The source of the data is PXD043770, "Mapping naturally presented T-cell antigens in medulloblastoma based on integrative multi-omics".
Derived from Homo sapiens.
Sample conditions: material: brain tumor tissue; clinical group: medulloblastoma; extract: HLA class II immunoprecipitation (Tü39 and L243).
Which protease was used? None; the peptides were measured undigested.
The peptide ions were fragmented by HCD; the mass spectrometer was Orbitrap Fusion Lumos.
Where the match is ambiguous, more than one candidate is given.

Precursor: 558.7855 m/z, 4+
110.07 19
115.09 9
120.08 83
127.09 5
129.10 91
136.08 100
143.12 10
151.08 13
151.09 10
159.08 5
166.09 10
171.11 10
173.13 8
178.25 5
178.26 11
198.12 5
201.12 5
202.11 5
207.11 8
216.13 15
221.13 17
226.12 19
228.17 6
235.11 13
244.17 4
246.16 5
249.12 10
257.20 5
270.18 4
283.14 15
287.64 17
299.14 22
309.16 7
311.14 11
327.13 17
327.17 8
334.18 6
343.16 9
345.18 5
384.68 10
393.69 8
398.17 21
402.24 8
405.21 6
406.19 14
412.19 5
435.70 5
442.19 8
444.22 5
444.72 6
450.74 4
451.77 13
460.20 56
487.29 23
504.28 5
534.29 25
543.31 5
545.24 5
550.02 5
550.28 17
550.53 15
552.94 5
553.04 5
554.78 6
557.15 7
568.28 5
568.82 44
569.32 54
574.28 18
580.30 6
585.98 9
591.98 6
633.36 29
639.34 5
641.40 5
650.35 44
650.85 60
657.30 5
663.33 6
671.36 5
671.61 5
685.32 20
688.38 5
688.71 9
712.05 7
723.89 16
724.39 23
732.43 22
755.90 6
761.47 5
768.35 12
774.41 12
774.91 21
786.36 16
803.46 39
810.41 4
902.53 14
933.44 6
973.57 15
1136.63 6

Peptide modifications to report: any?
None.

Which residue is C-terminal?
Glycine, symbol G.

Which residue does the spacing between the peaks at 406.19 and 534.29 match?
The interval measures 128.10 and matches lysine (K), residue mass 128.09.

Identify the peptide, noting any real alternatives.
SKEDPQTFYYAVAVVKKDSG, confident

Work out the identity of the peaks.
{"y_4": 406.19, "y_5": 534.29, "y_6": 633.36, "y_7": 732.43, "y_8": 803.46, "y_8^2": 402.24, "y_9": 902.53, "y_9^2": 451.77, "y_10": 973.57, "y_10^2": 487.29, "y_11": 1136.63, "y_11^2": 568.82, "y_12^2": 650.35, "y_13^2": 723.89, "y_14^2": 774.41, "b_2": 216.13, "b_3": 345.18, "b_4": 460.20, "b_6": 685.32, "b_6^2": 343.16, "b_7": 786.36, "b_7^2": 393.69, "b_8": 933.44, "b_2-H2O": 198.12, "b_3-H2O": 327.17, "b_4-H2O": 442.19, "b_7-H2O": 768.35, "b_7-H2O^2": 384.68, "AV-CO internal": 143.12, "AV internal": 171.11, "YA-CO internal": 207.11, "TF-CO internal": 221.13, "PQ internal": 226.12, "VK internal": 228.17, "YA internal": 235.11, "TF internal": 249.12, "KK internal": 257.20, "VAV internal": 270.18, "FY-CO internal": 283.14, "YY-CO internal": 299.14, "FY internal": 311.14, "YY internal": 327.13, "YAV internal": 334.18, "YYA internal": 398.17, "YAVA internal": 405.21, "TFY internal": 412.19, "FYYA internal": 545.24, "imm(F)": 120.08, "imm(Y)": 136.08, "y_11^2 iso1": 569.32, "y_12^2 iso1": 650.85, "y_13^2 iso1": 724.39, "y_14^2 iso1": 774.91}